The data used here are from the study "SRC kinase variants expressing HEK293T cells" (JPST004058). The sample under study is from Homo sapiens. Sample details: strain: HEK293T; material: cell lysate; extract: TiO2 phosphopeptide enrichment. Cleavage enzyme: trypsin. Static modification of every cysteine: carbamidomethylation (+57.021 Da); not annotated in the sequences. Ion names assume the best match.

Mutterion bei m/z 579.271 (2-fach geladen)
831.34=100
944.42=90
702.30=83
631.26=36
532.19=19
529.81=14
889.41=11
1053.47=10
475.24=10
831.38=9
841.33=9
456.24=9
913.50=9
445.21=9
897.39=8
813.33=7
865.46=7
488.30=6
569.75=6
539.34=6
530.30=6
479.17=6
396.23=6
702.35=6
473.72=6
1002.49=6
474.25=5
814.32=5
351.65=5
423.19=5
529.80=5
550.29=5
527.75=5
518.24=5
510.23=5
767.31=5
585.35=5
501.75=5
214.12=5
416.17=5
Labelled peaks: 831.34: y_6 | 944.42: y_7 | 702.30: y_5 | 631.26: y_4 | 532.19: y_3 | 456.24: b_4 | 813.33: y_6-H2O | 814.32: y_6-NH3 | 351.65: y_5 2+ | 214.12: b_2 | 416.17: y_6 2+
Sequence: NVIEAVY[+79.9663]NR
Confidence: 0.99
PTMs: phosphorylation on Y7 | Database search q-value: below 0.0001 | Protein: Protein phosphatase 1A (PPM1A, P35813) | Precursor neutral mass: 1156.527 Da